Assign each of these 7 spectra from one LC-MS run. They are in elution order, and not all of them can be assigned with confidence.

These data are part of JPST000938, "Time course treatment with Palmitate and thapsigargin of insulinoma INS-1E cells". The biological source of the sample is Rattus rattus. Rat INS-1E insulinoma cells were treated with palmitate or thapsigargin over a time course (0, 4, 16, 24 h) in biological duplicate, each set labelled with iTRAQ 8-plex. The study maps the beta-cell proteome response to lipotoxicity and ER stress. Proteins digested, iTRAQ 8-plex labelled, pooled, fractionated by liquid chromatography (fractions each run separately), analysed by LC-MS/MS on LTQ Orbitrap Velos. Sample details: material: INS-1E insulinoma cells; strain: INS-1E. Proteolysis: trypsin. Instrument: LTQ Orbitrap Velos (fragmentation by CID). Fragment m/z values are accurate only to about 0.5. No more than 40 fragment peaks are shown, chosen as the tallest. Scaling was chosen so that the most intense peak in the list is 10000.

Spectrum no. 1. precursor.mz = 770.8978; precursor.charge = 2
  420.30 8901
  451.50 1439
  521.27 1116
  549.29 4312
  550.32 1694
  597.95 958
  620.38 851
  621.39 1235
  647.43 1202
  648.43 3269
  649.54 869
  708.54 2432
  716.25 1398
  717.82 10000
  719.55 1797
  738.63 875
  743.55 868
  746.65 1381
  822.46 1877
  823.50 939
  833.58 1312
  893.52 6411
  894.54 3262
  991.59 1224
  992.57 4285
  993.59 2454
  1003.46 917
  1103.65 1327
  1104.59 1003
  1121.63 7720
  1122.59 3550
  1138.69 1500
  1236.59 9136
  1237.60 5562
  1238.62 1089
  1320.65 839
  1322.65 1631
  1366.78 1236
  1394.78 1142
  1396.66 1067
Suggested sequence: [iTRAQ8plex]-DQ[Deamidated]VANSAFVER - 0.99
PTMs: an iTRAQ 8-plex tag on the N-terminus and deamidation on Q2 | Share of listed intensity explained: 61% | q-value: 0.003 | Observed mass: 1539.781 Da
Peak assignments: b1 = 420.30, a2 = 521.27, b2 = 549.29, y4 = 550.32, a3 = 620.38, y5 = 621.39, b3 = 648.43, b3+i = 649.54, y6 = 708.54, b4 = 719.55, y7 = 822.46, y7+i = 823.50, b5 = 833.58, y8 = 893.52, y8+i = 894.54, b7 = 991.59, y9 = 992.57, y9+i = 993.59, y10-H2O = 1103.65, y10 = 1121.63, y10+i = 1122.59, b8 = 1138.69, b10 = 1366.78

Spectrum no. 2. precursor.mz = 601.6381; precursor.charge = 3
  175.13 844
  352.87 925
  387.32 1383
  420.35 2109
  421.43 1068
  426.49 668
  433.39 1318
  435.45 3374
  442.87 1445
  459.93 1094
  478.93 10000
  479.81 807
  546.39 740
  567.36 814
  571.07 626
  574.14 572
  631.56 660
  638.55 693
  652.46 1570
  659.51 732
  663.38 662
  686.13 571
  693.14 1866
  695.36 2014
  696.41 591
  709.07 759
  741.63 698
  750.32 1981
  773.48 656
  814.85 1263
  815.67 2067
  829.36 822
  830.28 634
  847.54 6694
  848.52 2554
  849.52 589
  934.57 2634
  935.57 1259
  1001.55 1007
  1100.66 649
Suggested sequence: [iTRAQ8plex]-QLIC[Carbamidomethyl]DPSYIPDR with a sodium ion in place of a proton (+21.982 Da); the site is not settled - 0.90
Observed mass: 1801.892 Da
Peak assignments: y1 = 175.13, y3 = 387.32, b1 = 433.39, b5²⁺ = 478.93, b2 = 546.39, b7²⁺ = 571.07, a3 = 631.56, b8²⁺ = 652.46, b3 = 659.51, y5 = 663.38, y11²⁺ = 686.13, b9²⁺ = 709.07, y6 = 750.32, b11²⁺ = 814.85, y7 = 847.54, y7+i = 848.52

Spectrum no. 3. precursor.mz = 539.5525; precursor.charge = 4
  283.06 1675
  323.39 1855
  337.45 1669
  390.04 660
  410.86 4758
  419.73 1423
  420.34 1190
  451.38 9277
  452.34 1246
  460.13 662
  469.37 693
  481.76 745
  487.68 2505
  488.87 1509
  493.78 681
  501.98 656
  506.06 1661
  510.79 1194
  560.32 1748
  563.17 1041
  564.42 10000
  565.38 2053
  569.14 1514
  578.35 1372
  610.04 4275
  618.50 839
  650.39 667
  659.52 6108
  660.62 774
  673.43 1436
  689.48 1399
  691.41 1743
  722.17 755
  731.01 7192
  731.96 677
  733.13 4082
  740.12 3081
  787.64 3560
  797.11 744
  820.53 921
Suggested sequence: [iTRAQ8plex]-DASLM[Oxidation]VT[Dehydrated]NDGATILK[iTRAQ8plex] - 0.45; or [iTRAQ8plex]-DAS[Dehydrated]LM[Oxidation]VTNDGATILK[iTRAQ8plex] - 0.15; or [iTRAQ8plex]-D[Dehydrated]ASLM[Oxidation]VTNDGATILK[iTRAQ8plex] - 0.10; or [iTRAQ8plex]-DASLM[Oxidation]VTND[Dehydrated]GATILK[iTRAQ8plex] - 0.10
Observed mass: 2154.181 Da
Peak assignments under the best match: y2²⁺ = 283.06, y4²⁺ = 390.04, b1 = 420.34, y1 = 451.38, y1+i = 452.34, b7-H2O²⁺ = 501.98, b7²⁺ = 510.79, b3-H2O = 560.32, y2 = 564.42, y2+i = 565.38, b3 = 578.35, y9²⁺ = 610.04, y10-H2O²⁺ = 650.39, y10²⁺ or y3-H2O = 659.52, b4-H2O = 673.43, b11²⁺ = 689.48, b4 = 691.41, b12-H2O²⁺ = 731.01, y11²⁺ = 733.13, b12²⁺ = 740.12, b13-H2O²⁺ = 787.64, b5-H2O = 820.53

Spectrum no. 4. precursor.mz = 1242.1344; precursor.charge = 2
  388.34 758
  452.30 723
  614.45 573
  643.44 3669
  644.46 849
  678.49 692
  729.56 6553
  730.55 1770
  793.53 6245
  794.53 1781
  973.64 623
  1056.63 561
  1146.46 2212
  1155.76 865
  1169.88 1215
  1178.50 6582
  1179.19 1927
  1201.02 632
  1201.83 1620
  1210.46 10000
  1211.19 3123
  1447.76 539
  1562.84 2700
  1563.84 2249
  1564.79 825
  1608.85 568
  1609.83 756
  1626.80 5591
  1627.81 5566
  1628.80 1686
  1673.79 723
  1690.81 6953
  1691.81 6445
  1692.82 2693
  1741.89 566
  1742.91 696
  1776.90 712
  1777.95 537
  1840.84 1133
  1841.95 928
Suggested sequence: [iTRAQ8plex]-M[Oxidation]LLDPM[Dioxidation]GGIVMTNDGNAILR - 0.40
Observed mass: 2482.254 Da
Peak assignments: b1 = 452.30, y6 = 643.44, y6+i = 644.46, b3 = 678.49, b4 = 793.53, b4+i = 794.53, y9 = 973.64, y16-NH3 = 1673.79, y16 = 1690.81, y16+i = 1691.81, b14 = 1840.84, b14+i = 1841.95

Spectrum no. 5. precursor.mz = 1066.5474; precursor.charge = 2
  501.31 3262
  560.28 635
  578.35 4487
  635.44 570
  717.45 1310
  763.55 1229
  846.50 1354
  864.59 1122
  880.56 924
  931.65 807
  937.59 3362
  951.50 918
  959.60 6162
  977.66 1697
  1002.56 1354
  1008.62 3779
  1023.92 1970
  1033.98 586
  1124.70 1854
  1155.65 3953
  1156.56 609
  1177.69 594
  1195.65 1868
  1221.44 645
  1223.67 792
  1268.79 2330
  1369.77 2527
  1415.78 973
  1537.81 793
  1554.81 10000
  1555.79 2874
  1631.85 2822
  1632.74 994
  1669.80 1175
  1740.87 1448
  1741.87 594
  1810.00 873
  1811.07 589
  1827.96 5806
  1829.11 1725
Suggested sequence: [iTRAQ8plex]-SADGQTLFAGYTDNLVR - 0.99
PTMs: an iTRAQ 8-plex tag on the N-terminus | Share of listed intensity explained: 80% | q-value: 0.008 | Observed mass: 2131.080 Da
Peak assignments: y4 = 501.31, b3-H2O = 560.28, b3 = 578.35, b4 = 635.44, y6 = 717.45, b5 = 763.55, b6-H2O = 846.50, b6 = 864.59, y7 = 880.56, y8 = 937.59, b7-H2O = 959.60, b7 = 977.66, y9 = 1008.62, b8 = 1124.70, y10 = 1155.65, y10+i = 1156.56, b9-H2O = 1177.69, b9 = 1195.65, y11 = 1268.79, y12 = 1369.77, b11 = 1415.78, y14-NH3 = 1537.81, y14 = 1554.81, y14+i = 1555.79, b13 = 1631.85, b13+i = 1632.74, y15 = 1669.80, y16 = 1740.87, y16+i = 1741.87

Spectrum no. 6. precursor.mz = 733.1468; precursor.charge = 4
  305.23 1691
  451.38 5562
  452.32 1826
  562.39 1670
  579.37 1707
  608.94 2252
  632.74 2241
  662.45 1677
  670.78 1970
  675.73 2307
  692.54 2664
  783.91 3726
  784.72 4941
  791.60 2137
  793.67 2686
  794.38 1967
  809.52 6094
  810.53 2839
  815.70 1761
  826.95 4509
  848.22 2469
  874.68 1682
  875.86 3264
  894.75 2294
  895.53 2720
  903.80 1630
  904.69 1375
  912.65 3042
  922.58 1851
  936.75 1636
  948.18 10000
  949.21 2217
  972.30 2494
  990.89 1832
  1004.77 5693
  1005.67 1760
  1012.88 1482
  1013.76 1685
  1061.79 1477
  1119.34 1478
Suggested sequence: [iTRAQ8plex]-IDQLEGDHQLIQEALIFD[Dehydrated]NK[iTRAQ8plex] - 0.85
PTMs: an iTRAQ 8-plex tag on the N-terminus, dehydration on D18 and an iTRAQ 8-plex tag on K20 | Share of listed intensity explained: 43% | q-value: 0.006 | Observed mass: 2928.558 Da
Peak assignments: y1 = 451.38, y1+i = 452.32, y3 = 662.45, b11²⁺ = 783.91, y4 = 809.52, y4+i = 810.53, b12²⁺ = 848.22, b13-H2O²⁺ or b5 = 903.80, b13²⁺ = 912.65, y5 = 922.58, b14²⁺ = 948.18, b15²⁺ = 1004.77

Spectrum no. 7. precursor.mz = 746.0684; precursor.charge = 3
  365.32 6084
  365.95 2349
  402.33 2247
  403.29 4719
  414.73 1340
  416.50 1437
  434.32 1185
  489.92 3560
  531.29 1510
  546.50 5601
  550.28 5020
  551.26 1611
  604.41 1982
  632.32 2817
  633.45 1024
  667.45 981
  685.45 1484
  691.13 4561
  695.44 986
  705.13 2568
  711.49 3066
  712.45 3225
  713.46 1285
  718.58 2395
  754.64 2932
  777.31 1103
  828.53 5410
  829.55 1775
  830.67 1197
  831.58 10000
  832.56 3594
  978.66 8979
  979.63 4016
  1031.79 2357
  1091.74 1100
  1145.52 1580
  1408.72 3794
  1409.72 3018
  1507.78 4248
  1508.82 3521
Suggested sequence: [iTRAQ8plex]-EGINIFLD[Dehydrated]GYVPTENLR - 0.85
PTMs: an iTRAQ 8-plex tag on the N-terminus and dehydration on D8 | Share of listed intensity explained: 80% | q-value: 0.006 | Observed mass: 2235.183 Da
Peak assignments: y6²⁺ = 365.32, y3 = 402.33, y7²⁺ = 414.73, b5²⁺ = 416.50, b1 = 434.32, b6²⁺ = 489.92, y4 = 531.29, b7²⁺ = 546.50, b3 = 604.41, y5 = 632.32, y5+i = 633.45, b10²⁺ = 705.13, y6-H2O = 711.49, y6-NH3 = 712.45, y6-NH3+i = 713.46, b4 = 718.58, b11²⁺ = 754.64, y7 = 828.53, y7+i = 829.55, b5 = 831.58, b5+i = 832.56, b6 = 978.66, b6+i = 979.63, b16²⁺ = 1031.79, b7 = 1091.74, y10 = 1145.52, b10 = 1408.72, b10+i = 1409.72, b11 = 1507.78, b11+i = 1508.82